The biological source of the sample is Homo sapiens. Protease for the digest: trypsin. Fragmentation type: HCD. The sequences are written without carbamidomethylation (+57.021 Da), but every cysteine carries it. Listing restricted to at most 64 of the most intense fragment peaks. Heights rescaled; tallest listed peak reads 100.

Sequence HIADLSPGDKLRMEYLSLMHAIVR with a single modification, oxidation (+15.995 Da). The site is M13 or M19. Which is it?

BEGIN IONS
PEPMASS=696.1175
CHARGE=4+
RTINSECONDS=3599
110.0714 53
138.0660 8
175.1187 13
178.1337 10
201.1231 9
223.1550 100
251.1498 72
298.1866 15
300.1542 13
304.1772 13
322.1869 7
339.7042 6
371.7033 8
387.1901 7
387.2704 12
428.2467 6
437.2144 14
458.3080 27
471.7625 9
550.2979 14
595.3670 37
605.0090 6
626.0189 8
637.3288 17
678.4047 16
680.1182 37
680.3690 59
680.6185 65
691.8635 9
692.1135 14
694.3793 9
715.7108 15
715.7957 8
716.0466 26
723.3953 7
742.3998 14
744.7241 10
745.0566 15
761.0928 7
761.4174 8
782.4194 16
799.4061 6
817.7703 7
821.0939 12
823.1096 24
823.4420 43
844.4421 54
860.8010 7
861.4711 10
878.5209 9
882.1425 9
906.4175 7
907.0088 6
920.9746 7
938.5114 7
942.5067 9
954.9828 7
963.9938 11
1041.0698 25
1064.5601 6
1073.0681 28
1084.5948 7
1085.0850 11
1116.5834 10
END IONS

The signal assigned to y8++ at 471.7625, y6 at 742.3998 and b17++ at 963.9938 is compatible with M19 and not with M13. The site turns out to be M19: HIADLSPGDKLRMEYLSLM(ox)HAIVR.

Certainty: 99%
Peaks accounted for:
110.0714 imm. H
175.1187 y1
201.1231 int(LS)
223.1550 a2
251.1498 b2
298.1866 y5++
300.1542 int(IAD)
304.1772 b3-H2O
322.1869 b3
339.7042 y6-CH4SO++
371.7033 y6++
387.1901 int(ADLS)
387.2704 y3
428.2467 y7++
437.2144 b4
458.3080 y4
471.7625 y8++
550.2979 b5
595.3670 y5
626.0189 y15+++
637.3288 b6
678.4047 y6-CH4SO
680.1182 prec-CH4SO++++
680.3690 prec-CH4SO++++ M+1
680.6185 prec-CH4SO++++ M+2
691.8635 prec-NH3++++
692.1135 prec-NH3++++ M+1
715.7108 y18+++
716.0466 y18+++ M+1
742.3998 y6
744.7241 y19+++
745.0566 y19+++ M+1
782.4194 y20+++
844.4421 y22+++
878.5209 y8-CH4SO
882.1425 y23+++
938.5114 y15++
954.9828 b17-H2O++
963.9938 b17++
1041.0698 y18-CH4SO++
1064.5601 y18-NH3++
1073.0681 y18++
1116.5834 y19++